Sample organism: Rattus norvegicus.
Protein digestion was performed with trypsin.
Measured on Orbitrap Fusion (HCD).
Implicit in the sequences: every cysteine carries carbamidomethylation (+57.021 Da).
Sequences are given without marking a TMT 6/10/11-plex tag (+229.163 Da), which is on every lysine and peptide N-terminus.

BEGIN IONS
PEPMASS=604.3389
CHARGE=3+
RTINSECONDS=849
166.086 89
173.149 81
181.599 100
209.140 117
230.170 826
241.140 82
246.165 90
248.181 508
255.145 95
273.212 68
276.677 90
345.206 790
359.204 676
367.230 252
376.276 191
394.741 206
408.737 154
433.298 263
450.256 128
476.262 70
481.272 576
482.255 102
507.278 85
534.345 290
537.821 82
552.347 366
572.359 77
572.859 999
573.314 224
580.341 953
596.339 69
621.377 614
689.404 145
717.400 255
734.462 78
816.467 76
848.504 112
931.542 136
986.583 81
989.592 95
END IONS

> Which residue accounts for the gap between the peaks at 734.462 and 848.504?
Gap 114.042: asparagine (N), residue mass 114.043.

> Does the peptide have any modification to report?
Yes. Reportable: oxidation on M6.

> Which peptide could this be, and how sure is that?
* HNVHVM(+15.99)NISTGK: 0.99

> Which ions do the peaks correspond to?
230.170 tag ion, 241.140 b2^2+, 359.204 b4^2+, 367.230 b1, 376.276 y1, 408.737 b5^2+, 433.298 y2, 481.272 b2, 482.255 b6^2+, 534.345 y3, 552.347 a3, 580.341 b3, 621.377 y4, 689.404 a4, 717.400 b4, 734.462 y5, 816.467 b5, 848.504 y6, 931.542 y7-CH4SO

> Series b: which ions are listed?
b1, b2, b3, b4, b5 and b6.

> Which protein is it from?
WD repeat domain 13 (Wdr13, G3V6Q3), residues 283 to 294.